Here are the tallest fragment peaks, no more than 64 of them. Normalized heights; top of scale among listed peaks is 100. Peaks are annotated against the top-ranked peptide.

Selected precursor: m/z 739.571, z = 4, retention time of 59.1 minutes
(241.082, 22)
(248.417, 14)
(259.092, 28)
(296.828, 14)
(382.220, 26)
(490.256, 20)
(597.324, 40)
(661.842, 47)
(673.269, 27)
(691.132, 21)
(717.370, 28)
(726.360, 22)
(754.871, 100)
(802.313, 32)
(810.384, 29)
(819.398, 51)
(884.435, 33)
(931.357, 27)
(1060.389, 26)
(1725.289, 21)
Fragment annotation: 754.871 [y13^2+], 819.398 [y14^2+], 661.842 [y11^2+], 597.324 [y10^2+], 802.313 [b7], 810.384 [y14-H2O^2+], 717.370 [y12-H2O^2+], 259.092 [EE internal], 673.269 [b6], 931.357 [b8], 1060.389 [b9], 382.220 [y6^2+], 241.082 [EE-H2O internal], 726.360 [y12^2+], 490.256 [y8^2+]
Top hit: SPTEEEEEEEEEGEETISEPRPHTR [highly likely]
Mods: none
Formula: C119H183N33O55
Monoisotopic mass: 2954.2537 Da
Explained intensity: 84%
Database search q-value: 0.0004
Species: Mus musculus
Precursor neutral mass: 2954.255 Da
Cleavage: one end was not made by the enzyme
Order not fixed by the main ion series: S1-E6, T16-I17, S18-E19, P20-R25

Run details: Organism: Mus musculus. Protease: trypsin. The spectra come from Orbitrap Exploris 480, and fragmentation was by HCD.